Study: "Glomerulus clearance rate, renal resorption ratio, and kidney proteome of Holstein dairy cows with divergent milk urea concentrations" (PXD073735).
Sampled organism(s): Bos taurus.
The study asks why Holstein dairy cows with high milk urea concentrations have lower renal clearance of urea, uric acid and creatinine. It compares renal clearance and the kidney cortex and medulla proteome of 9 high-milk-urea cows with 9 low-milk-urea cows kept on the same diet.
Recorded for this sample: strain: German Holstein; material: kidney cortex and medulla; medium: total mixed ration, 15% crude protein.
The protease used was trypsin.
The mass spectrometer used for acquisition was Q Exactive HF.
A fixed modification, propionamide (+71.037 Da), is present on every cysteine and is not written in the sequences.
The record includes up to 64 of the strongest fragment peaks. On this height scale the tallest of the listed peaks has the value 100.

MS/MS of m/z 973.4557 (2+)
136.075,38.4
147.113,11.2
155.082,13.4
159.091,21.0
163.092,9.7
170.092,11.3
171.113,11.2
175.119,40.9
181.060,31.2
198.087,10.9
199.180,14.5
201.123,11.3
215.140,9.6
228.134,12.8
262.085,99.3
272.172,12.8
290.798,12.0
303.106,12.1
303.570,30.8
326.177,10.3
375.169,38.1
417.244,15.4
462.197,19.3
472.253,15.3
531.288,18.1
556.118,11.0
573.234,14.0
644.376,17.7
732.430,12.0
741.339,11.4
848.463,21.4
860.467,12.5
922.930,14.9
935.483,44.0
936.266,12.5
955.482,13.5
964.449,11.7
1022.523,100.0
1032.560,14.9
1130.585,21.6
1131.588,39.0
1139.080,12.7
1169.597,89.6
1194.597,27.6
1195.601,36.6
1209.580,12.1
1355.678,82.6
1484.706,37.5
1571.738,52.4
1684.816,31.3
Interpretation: NM(ox)LSEWFSSGFLNLER - near certain
Calculated mass: 1944.9040 Da
Cleavages seen: 12 of 15
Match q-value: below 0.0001
From protein: Malonyl-CoA decarboxylase, mitochondrial (MLYCD, A5PJC5)
Location: 189-204
Protein's organism: Bos taurus
Measured neutral mass: 1944.897 Da
Residues whose order the peaks leave open: N1-M2, G10-F11, L14-E15
Fragment assignments: 1022.523 [y9] | 262.085 [b2] | 1169.597 [y10] | 1355.678 [y11] | 1571.738 [y13] | 935.483 [y8] | 175.119 [y1] | 375.169 [b3] | 1484.706 [y12] | 1684.816 [y14] | 848.463 [y7] | 159.091 [imm(W)] | 462.197 [b4] | 531.288 [y4] | 644.376 [y5] | 417.244 [y3] | 573.234 [b5-H2O] | 228.134 [internal LN] | 964.449 [precursor-H2O(2+)] | 201.123 [internal LS] | 198.087 [b2-CH4SO]